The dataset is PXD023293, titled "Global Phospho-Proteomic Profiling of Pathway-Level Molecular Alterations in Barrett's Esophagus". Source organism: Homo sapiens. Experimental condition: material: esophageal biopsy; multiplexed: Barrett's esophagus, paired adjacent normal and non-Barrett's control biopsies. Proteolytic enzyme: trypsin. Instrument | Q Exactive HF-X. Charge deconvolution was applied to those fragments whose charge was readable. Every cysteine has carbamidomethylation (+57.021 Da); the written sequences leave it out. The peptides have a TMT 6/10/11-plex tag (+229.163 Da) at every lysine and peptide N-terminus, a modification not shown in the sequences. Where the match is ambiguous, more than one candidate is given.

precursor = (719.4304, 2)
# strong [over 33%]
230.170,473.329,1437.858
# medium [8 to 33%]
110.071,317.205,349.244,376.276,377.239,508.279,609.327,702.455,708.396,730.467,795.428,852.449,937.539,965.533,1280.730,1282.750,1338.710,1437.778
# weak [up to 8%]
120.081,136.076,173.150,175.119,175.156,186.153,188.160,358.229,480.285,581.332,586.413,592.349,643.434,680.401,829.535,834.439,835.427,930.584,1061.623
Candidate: FMTVSGLPK, firm, 99%
Modifications: only the fixed ones | Theoretical neutral mass: 1436.8467 Da | Error: -0.3 ppm | Intensity explained: 78% | From protein: C-X-C motif chemokine 17 (CXCL17, Q6UXB2) | Organism: Homo sapiens | Measured neutral mass: 1436.846 Da
Interpreted peaks:
- F immonium, 120.081
- tag ion, 230.170
- a1, 349.244
- y1, 376.276
- b1, 377.239
- y2, 473.329
- a2, 480.285
- b2, 508.279
- a3, 581.332
- y3, 586.413
- b3, 609.327
- y4, 643.434
- a4, 680.401
- b4, 708.396
- y5, 730.467
- b5, 795.428
- y6, 829.535
- b6-H2O, 834.439
- b6, 852.449
- y7, 930.584
- a7, 937.539
- b7, 965.533
- y8, 1061.623
- parent, 1437.858